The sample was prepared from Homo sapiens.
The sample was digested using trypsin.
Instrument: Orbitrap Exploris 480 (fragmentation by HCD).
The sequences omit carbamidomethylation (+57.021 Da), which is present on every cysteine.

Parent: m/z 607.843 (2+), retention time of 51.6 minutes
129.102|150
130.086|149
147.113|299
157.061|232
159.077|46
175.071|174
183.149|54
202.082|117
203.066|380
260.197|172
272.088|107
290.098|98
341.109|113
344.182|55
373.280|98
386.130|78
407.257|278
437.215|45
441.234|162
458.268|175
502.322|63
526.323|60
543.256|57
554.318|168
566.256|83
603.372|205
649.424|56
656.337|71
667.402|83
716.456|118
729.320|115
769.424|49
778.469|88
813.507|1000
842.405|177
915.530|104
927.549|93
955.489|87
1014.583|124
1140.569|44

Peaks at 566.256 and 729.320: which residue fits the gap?
Gap: 163.064 | Match: tyrosine (Y) | Residue mass: 163.063

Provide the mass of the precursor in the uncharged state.
1213.671 Da [(m/z − 1.00728) × 2].

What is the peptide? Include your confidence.
DAIHEYLLLK (confidence 99%)

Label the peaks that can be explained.
y1 +K (147.113), y2 +L (260.197), y3 +L (373.280), y5 +YL (649.424), y6 +E (778.469), y7 +H (915.530), y7²⁺ (458.268), b4 (437.215), b5 +E (566.256), b6 +Y (729.320), b7 +L (842.405), b8 +L (955.489), y1-H2O (129.102), y1-NH3 (130.086), a2 (159.077), IHEY internal (543.256)

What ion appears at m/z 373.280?
Peak m/z 373.280 -> y3: the last 3 residues (LLK), charge 1+.

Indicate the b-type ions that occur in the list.
b4, b5, b6, b7 and b8.